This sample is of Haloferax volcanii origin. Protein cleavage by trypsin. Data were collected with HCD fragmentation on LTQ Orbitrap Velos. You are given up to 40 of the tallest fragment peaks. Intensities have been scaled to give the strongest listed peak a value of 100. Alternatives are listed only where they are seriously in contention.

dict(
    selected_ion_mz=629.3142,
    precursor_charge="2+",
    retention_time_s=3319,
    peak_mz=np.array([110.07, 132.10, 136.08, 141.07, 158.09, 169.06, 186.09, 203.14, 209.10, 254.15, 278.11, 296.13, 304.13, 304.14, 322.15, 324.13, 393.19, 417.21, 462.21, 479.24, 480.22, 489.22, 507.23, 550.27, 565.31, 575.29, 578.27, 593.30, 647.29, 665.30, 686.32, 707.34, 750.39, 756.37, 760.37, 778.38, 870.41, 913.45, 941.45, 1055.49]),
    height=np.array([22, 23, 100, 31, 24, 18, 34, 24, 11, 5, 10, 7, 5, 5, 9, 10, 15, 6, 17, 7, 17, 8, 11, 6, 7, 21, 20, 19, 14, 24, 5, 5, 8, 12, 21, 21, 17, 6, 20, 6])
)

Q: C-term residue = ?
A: That is leucine or isoleucine (L/I).

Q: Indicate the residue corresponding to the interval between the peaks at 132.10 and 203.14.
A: Gap: 71.04 | Match: alanine (A) | Residue mass: 71.04

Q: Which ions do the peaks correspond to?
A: 136.08 (Y immonium), 186.09 (b2), 665.30 (b7), 203.14 (y2), 158.09 (a2), 132.10 (y1), 110.07 (H immonium), 760.37 (b8-H2O), 778.38 (b8), 941.45 (b9), 578.27 (b6), 593.30 (PSHASL internal), 169.06 (b2-NH3), 480.22 (PSHAS internal), 393.19 (PSHA internal), 647.29 (b7-H2O), 209.10 (HA internal), 507.23 (b5), 322.15 (PSH internal), 750.39 (a8), 489.22 (b5-H2O), 479.24 (a5), 296.13 (SHA internal), 550.27 (a6), 1055.49 (b10)

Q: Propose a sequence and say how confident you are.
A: {"ANPSHASLYNAL": "99%"}

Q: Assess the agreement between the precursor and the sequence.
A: The error is -0.9 ppm relative to the theoretical m/z of 629.3148.

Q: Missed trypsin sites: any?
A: None were missed.